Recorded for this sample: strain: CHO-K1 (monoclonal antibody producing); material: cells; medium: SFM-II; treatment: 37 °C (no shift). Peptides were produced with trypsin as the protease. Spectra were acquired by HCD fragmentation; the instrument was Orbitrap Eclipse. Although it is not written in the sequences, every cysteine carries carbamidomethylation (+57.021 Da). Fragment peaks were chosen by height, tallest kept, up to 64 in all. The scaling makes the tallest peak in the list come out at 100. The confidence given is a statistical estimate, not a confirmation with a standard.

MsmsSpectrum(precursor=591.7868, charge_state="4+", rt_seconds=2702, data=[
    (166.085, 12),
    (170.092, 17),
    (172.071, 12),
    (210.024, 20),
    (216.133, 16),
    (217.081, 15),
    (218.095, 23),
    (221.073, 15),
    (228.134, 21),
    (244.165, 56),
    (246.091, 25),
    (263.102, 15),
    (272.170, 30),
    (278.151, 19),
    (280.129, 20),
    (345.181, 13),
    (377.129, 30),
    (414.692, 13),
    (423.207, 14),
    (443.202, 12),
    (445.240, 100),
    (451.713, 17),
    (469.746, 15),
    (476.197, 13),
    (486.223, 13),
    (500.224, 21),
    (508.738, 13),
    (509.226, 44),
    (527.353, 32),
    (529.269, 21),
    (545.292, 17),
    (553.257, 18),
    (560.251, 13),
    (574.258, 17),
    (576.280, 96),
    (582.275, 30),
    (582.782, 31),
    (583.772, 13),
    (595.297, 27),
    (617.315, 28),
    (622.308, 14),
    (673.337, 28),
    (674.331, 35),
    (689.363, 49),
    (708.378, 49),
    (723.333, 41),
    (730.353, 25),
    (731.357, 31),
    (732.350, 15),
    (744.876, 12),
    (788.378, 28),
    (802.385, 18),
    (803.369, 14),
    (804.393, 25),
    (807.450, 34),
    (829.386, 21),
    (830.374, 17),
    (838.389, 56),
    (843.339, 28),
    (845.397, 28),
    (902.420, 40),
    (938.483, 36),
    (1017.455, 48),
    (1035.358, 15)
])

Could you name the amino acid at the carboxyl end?
Lysine [K].

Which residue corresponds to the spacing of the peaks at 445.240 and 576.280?
The gap equals 131.040 and corresponds to methionine (M), which has a residue mass of 131.040.

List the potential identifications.
  SKESLQEAGKSEANTDLMGGSPK, probability 0.99

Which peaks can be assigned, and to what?
445.240: y5
576.280: y6
244.165: y2
838.389: b16++
689.363: y7
673.337: b13++
730.353: b14++
246.091: int MGG
804.393: y8
829.386: b16-H2O++
280.129: y6-NH3++
802.385: b7
545.292: b5
216.133: b2

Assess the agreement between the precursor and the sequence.
The expected m/z is 591.7891, making the error -4.0 ppm.